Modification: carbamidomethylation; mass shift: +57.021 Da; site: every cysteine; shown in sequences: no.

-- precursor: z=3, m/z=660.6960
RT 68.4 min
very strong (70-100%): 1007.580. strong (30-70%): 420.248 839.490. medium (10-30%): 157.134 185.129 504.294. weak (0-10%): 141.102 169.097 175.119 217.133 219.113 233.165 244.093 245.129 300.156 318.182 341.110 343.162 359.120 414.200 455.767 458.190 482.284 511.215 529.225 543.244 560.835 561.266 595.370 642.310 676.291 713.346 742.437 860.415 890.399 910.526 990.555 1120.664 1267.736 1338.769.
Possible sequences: {"LADN(+0.98)GAVAFIPAPFLHAVR": "80%"}
Neutral mass: 1979.066 Da
Matched peaks: 141.10 = int PA-CO, 157.13 = a2+, 169.10 = int PA, 175.12 = y1+, 185.13 = b2+, 217.13 = int PF-CO, 219.11 = int AF, 244.09 = int N(+0.98)GA, 245.13 = int PF, 300.16 = b3+, 318.18 = int VAF, 343.16 = int N(+0.98)GAV, 359.12 = int ADN(+0.98)G, 420.25 = y7++, 455.77 = y8++, 482.28 = y4+, 504.29 = y9++, 543.24 = b6+, 560.84 = y10++, 595.37 = y5+, 642.31 = b7+, 713.35 = b8+, 742.44 = y6+, 839.49 = y7+, 860.42 = b9+, 910.53 = y8+, 990.56 = y9-NH3+, 1007.58 = y9+, 1120.66 = y10+, 1267.74 = y11+, 1338.77 = y12+

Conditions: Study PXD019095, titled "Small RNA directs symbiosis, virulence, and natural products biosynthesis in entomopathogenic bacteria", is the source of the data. Sample origin: Photorhabdus laumondii. Digestion protease: trypsin. The data come from Q Exactive.